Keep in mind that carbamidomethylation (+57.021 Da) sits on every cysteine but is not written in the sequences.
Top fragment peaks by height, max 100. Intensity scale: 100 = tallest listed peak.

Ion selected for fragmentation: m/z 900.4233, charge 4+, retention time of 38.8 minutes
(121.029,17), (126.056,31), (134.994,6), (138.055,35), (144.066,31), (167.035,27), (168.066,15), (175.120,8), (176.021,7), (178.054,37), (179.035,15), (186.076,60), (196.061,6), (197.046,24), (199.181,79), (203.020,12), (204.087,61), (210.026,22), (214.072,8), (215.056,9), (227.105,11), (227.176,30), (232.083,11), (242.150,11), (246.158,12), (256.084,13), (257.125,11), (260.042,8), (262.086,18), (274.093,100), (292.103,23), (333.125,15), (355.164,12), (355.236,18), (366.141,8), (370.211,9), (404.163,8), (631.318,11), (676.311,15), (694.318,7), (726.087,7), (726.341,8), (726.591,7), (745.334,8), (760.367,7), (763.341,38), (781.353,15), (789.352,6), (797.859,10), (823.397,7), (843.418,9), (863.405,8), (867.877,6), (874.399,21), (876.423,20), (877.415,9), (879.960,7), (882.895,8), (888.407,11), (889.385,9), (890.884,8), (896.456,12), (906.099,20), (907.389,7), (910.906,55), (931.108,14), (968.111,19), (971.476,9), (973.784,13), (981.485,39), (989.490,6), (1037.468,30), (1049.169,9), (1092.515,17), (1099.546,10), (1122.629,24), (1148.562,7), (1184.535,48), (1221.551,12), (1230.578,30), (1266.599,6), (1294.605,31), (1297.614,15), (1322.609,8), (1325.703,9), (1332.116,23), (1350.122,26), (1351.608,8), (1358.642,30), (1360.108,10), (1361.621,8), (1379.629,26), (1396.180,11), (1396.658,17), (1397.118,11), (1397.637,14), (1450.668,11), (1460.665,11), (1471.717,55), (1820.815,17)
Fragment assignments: HexNAc fragment = 138.055 | HexNAc fragment = 144.066 | HexNAc-2H2O = 168.066 | y1 = 175.120 | HexNAc-H2O = 186.076 | a2 = 199.181 | HexNAc = 204.087 | int PE = 227.105 | b2 = 227.176 | int IQ = 242.150 | y2 = 246.158 | int QQ = 257.125 | NeuAc-H2O = 274.093 | NeuAc = 292.103 | b3 = 355.236 | HexHexNAc = 366.141 | int IQGA = 370.211 | y5 = 631.318 | y6 = 760.367 | y12-NH3++ = 789.352 | y12++ = 797.859 | y22+++ = 863.405 | y7 = 874.399 | b16++ = 879.960 | y23+++ = 906.099 | y14++ = 910.906 | Y0+++ = 981.485 | y8 = 1037.468 | Y1+++ = 1049.169 | b11 = 1122.629 | y9 = 1184.535 | y20++ = 1230.578 | y22++ = 1294.605 | y10 = 1297.614 | y23-NH3++ = 1350.122 | y23++ = 1358.642 | Y0++ = 1471.717 | y14 = 1820.815
Peptide call: LIQGAPT[Glycan:O-HexNAc1Hex1NeuAc1]IRGDPECHLFYNEQQEAR - 90%
Molecular formula: C152H236N40O59S; Precursor mass error: +6.2 ppm; Share of listed intensity explained: 56%; Source protein: Insulin-like growth factor-binding protein 2 (IGFBP2, P18065); Residues: 293-317; Species: Homo sapiens; Neutral mass: 3597.664 Da; Order taken from the database: G4-A5, P6-D11, P12-E13, C14-H15, Q21-E23

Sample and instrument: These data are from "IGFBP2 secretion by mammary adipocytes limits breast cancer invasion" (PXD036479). Sampled organism(s): Homo sapiens. Sample conditions: material: conditioned medium; extract: GFP-trap immunoprecipitation after DTBP cross-linking. Digestion protease: trypsin. Fragmentation: HCD; instrument: Q Exactive HF.